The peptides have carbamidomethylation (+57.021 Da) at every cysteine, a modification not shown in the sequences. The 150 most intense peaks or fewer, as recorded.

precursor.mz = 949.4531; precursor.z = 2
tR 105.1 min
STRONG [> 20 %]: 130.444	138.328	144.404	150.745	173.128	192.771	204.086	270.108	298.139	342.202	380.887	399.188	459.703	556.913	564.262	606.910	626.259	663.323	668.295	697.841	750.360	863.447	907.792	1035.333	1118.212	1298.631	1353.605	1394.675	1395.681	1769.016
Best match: DSITSPGDYVLSVSENSK
Est. probability: 90%
Mods: none | Error: -1.9 ppm | Matched intensity: 46% | Backbone bonds with an ion: 5 of 17 | From protein: Adapter molecule crk (CRK, A0A671VWD4) | Location: 39-56
Annotated peaks: internal PGD at 270.108; b3-H2O at 298.139; b4-H2O at 399.188; y5 at 564.262; y6 at 663.323; y13++ at 697.841; y7 at 750.360; y8 at 863.447; y13 at 1394.675; y13 isotope at 1395.681

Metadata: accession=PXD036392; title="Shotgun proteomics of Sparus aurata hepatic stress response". The specimen is from Sparus aurata. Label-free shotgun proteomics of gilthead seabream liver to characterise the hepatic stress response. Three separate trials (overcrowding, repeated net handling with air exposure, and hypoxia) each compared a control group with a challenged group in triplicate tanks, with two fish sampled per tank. Recorded for this sample: material: liver; trial: overcrowding; time: 54 days. The digestion used trypsin. The mass spectrometer used for acquisition was Q Exactive.